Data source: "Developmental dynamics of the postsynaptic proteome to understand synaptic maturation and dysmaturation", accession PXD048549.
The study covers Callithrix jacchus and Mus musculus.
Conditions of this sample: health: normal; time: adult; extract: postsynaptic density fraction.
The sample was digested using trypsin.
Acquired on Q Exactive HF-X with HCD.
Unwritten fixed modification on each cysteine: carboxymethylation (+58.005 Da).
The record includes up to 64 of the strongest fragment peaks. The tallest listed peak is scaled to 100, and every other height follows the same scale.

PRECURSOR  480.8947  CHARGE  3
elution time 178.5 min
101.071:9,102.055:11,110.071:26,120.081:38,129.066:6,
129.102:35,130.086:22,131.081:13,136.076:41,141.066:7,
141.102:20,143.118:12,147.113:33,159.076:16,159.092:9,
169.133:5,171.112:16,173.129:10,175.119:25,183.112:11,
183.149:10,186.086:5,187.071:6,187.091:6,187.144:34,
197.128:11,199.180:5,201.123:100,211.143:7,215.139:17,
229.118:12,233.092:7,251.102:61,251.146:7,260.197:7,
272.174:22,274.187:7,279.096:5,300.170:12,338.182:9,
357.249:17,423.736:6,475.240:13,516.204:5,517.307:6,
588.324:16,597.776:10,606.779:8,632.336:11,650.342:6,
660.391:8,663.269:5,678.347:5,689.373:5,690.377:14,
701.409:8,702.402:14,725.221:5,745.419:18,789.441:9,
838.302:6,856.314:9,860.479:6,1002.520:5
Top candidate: DLEEDHACIPIK (prob. 0.90)
Monoisotopic mass: 1439.6602 Da
Share of listed intensity explained: 30%
Bonds covered: 4 of 11
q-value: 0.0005
Fragment annotation:
E immonium	102.055
H immonium	110.071
y1-H2O	129.102
y1-NH3	130.086
y1	147.113
a2	201.123
b2	229.118
y2	260.197
y3	357.249
y10-H2O++	597.776
y10++	606.779